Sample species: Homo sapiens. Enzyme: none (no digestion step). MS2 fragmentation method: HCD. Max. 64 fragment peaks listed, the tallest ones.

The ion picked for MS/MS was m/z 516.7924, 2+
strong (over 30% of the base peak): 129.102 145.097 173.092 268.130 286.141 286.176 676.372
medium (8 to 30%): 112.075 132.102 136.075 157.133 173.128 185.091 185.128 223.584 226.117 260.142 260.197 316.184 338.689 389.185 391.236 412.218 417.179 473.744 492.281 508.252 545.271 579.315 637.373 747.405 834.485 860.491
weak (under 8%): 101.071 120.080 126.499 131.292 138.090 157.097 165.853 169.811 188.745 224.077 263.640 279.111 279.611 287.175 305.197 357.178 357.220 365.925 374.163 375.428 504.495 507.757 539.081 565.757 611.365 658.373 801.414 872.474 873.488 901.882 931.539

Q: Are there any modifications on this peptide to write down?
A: Negative.

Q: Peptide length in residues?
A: Residues: 10.

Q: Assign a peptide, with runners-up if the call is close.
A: TALAPSTMKI
Assignment confidence: 0.99

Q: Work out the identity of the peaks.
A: 132.10 (y1+), 145.10 (a2+), 157.10 (internal-PS-CO), 157.13 (internal-AL-CO), 173.09 (b2+), 185.09 (internal-PS), 185.13 (internal-AL), 260.14 (internal-MK), 260.20 (y2+), 268.13 (internal-PST-H2O), 286.14 (internal-PST), 286.18 (b3+), 338.69 (y6++), 357.18 (internal-APST), 357.22 (b4+), 391.24 (y3+), 417.18 (internal-PSTM), 492.28 (y4+), 545.27 (internal-PSTMK), 579.32 (y5+), 676.37 (y6+), 747.41 (y7+), 860.49 (y8+), 931.54 (y9+)

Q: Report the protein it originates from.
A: Actin, cytoplasmic 2 (ACTG1, P63261), residues 318 to 327 (shared; other genes: 5).

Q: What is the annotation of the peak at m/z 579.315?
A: The peak at m/z 579.315 is the ion y5+, which here means the last 5 residues (STMKI), charge 1+.